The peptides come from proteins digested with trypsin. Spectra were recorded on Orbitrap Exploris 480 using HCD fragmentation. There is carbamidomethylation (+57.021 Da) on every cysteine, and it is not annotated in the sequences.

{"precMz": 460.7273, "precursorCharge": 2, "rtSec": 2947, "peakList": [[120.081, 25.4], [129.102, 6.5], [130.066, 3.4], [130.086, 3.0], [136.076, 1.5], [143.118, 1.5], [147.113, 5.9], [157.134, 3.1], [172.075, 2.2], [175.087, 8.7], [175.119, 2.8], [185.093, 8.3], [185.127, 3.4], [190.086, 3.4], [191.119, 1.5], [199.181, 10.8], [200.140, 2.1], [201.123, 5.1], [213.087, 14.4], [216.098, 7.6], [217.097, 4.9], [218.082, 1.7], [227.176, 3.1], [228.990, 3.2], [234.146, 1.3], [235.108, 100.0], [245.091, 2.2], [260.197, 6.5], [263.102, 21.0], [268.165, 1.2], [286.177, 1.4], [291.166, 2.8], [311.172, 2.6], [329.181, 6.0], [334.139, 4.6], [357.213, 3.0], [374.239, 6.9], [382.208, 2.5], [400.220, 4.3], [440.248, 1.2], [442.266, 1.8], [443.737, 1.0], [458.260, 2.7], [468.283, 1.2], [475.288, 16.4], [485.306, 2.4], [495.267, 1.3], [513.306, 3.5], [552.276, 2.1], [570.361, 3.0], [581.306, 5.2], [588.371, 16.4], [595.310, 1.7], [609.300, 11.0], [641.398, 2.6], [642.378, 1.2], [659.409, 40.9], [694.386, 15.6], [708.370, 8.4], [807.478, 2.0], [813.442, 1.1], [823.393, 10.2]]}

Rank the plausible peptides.
PDVGGGFGSK, probability 0.99

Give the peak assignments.
F immonium 120.081
b2 213.087
y7 609.300
y9 823.393
y8 708.370
a2 185.093
y1-H2O 129.102
y1 147.113
y1-NH3 130.086
y3 291.166
y6 552.276
y2 234.146

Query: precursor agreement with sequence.
Calculated m/z: 460.7272; error: +0.1 ppm.

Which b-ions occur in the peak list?
b2.

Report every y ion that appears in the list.
y1, y2, y3, y6, y7, y8 and y9.

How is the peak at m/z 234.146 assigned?
The peak at m/z 234.146 is the ion y2, which here means the last 2 residues (SK), charge 1+.